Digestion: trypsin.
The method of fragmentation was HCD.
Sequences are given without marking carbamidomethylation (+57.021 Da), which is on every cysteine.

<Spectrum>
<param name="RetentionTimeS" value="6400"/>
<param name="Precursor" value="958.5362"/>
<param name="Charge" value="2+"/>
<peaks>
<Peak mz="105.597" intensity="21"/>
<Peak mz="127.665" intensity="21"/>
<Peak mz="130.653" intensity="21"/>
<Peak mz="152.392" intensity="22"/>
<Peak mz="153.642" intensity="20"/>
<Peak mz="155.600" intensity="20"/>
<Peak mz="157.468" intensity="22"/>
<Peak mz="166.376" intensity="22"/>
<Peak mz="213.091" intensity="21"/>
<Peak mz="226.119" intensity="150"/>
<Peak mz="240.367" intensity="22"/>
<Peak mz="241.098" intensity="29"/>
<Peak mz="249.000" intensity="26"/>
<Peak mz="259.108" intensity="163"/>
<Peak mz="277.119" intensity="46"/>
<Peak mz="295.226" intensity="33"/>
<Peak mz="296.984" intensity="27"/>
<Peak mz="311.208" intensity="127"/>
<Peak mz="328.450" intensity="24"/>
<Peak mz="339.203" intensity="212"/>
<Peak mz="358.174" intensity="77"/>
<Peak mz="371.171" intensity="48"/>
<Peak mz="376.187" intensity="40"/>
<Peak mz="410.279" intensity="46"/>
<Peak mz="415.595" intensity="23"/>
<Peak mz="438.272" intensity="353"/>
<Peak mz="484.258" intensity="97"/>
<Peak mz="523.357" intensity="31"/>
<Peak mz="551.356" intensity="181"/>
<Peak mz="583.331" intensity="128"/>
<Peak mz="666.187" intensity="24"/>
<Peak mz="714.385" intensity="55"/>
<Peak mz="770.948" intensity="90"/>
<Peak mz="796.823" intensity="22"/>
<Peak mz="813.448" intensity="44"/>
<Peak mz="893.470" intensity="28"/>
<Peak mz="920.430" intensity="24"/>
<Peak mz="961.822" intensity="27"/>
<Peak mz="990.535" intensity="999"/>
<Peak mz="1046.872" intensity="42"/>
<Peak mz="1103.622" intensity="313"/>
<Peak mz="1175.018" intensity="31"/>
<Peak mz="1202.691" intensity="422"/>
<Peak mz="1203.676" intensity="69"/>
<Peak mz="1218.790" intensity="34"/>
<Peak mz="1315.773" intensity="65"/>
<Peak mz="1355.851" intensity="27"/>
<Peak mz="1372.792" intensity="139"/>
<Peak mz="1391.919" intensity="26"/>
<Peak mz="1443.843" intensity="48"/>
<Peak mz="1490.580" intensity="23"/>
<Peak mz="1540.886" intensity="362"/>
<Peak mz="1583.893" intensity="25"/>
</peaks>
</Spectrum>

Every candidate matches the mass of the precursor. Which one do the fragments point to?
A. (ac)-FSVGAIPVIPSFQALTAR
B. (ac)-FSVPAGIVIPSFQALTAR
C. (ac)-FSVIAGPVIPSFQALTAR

Candidate B, (ac)-FSVPAGIVIPSFQALTAR. Matching the b and y ions to the spectrum gives 10 for A, 12 for B and 10 for C.

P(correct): 99%
Interpreted peaks: {"PAG internal": 226.119, "b2-H2O": 259.108, "b2": 277.119, "PAGI internal": 339.203, "b3-H2O": 358.174, "b3": 376.187, "PAGIV internal": 438.272, "PAGIVI internal": 551.356, "b7": 714.385, "y15++": 770.948, "b8": 813.448, "y9": 990.535, "y10": 1103.622, "y11": 1202.691, "y12": 1315.773, "y13": 1372.792, "y14": 1443.843, "y15": 1540.886}